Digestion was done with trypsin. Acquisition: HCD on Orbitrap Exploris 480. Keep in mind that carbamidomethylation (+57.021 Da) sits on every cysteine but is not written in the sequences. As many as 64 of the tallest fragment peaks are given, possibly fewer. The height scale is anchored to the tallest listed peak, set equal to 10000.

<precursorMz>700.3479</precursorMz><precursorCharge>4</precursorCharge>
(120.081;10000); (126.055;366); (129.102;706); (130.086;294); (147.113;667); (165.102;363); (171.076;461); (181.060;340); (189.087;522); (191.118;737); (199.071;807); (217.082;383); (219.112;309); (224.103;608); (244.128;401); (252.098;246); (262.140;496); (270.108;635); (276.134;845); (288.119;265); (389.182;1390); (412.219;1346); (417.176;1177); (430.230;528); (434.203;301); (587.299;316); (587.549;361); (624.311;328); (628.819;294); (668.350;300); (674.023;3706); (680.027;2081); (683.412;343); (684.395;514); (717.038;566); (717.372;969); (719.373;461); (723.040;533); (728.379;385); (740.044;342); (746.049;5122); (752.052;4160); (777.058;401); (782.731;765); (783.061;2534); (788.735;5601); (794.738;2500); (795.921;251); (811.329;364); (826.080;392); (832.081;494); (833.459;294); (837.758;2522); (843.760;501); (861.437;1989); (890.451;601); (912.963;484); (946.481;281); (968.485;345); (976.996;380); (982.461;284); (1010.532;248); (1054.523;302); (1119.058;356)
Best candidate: no confident match
Precursor neutral mass: 2797.362 Da